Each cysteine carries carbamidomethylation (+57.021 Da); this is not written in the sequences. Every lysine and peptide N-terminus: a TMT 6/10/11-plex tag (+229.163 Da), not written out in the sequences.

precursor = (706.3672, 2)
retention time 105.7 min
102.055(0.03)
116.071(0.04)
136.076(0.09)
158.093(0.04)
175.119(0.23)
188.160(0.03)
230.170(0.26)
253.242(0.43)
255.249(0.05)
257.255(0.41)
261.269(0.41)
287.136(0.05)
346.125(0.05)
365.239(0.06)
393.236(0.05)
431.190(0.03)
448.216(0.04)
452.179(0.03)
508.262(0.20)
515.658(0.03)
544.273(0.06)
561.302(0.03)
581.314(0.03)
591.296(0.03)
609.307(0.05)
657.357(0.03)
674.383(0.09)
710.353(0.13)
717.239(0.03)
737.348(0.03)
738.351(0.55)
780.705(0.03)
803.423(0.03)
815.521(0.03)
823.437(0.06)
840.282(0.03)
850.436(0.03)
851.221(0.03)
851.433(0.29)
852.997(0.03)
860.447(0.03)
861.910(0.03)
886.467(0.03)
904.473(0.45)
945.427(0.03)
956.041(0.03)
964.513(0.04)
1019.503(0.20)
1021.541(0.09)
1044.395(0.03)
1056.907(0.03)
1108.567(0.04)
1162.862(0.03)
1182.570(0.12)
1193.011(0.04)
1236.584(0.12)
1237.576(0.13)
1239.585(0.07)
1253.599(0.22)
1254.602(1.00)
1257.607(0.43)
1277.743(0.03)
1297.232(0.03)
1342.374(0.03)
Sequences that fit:
1. YDTEILGSER (0.99)
PTMs: only the fixed ones
Formula: C58[13C]4H99N14[15N]O22
Calculated monoisotopic mass: 1410.7194 Da
Error: +0.3 ppm
Share of listed intensity explained: 45%
Cleavages seen: 9 of 9
Species: Mytilus galloprovincialis
Neutral mass: 1410.720 Da
Fragment assignments: 175.12 -> y1, 448.22 -> y4, 561.30 -> y5, 674.38 -> y6, 803.42 -> y7, 904.47 -> y8, 1019.50 -> y9, 393.24 -> b1, 508.26 -> b2, 609.31 -> b3, 738.35 -> b4, 851.43 -> b5, 964.51 -> b6, 1021.54 -> b7, 1108.57 -> b8, 158.09 -> y1-NH3, 287.14 -> y2-NH3, 431.19 -> y4-NH3, 544.27 -> y5-NH3, 657.36 -> y6-NH3, 886.47 -> y8-H2O, 591.30 -> b3-H2O, 365.24 -> a1, 581.31 -> a3, 710.35 -> a4, 823.44 -> a5, 346.13 -> int DTE, 102.06 -> immonium E, 136.08 -> immonium Y, 230.17 -> cleaved tag

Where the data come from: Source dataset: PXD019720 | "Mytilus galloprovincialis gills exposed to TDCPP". organism=Mytilus galloprovincialis. Sample conditions: run type: fraction series; material: gills; mixed conditions: control, solvent control (acetone) and TDCPP 10 µg/L at 7 and 28 days; extract: high pH reversed-phase peptide fraction; fraction: fraction 1. Protease for the digest: trypsin. Instrument of acquisition: LTQ Orbitrap Elite.